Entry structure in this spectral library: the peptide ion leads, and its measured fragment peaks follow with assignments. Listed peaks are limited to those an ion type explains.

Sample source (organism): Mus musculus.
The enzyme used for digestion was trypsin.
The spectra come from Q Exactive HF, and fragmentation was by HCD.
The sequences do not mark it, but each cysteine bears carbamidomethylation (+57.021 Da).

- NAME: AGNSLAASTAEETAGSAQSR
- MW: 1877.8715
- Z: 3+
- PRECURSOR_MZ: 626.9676
Ion m/z    Int. %     ion
================================
605.301    100        y6
676.339    40         y7
175.119    35         y1
777.387    29         y8
548.281    22         y5
461.247    18         y4
390.210    11         y3
129.066    11         b2
888.416    11         y9-H2O
158.093    10         y1-NH3
906.429    10         y9
262.151    10         y2
497.235    9          b6-NH3
1035.469   9          y10
243.109    9          b3
1106.512   8          y11
587.290    8          y6-H2O
568.272    7          b7-NH3
443.225    6          b5
759.375    5          y8-H2O
380.193    5          y8-H2O++
245.125    5          y2-NH3
330.129    5          int AEE
496.253    5          b6-H2O
344.157    4          int GSAQ
P(correct): 99%